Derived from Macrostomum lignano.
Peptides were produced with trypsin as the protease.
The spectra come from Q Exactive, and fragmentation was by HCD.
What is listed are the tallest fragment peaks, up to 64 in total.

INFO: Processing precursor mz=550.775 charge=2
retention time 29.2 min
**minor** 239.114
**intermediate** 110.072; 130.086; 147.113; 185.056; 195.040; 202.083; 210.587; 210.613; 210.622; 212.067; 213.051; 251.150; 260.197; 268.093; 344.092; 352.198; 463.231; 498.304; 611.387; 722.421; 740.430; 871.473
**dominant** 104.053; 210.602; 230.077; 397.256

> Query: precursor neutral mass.
Computed: 1099.535 Da. Method: (m/z − 1.00728) × 2.

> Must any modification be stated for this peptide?
No, none to report.

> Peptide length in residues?
Residue count: 9.

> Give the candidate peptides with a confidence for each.
DNMELTHLK
ID confidence: very strong, 99%
Other contenders: nothing close

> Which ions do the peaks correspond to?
{"y1": 147.113, "y2": 260.197, "y3": 397.256, "y4": 498.304, "y5": 611.387, "y6": 740.430, "y7": 871.473, "b2": 230.077, "y1-NH3": 130.086, "y6-H2O": 722.421, "b2-H2O": 212.067, "b2-NH3": 213.051, "b3-NH3": 344.092, "a2": 202.083, "int(TH)": 239.114, "int(HL)": 251.150, "int(LTH)": 352.198, "Imm-M": 104.053, "Imm-H": 110.072}

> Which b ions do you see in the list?
b2.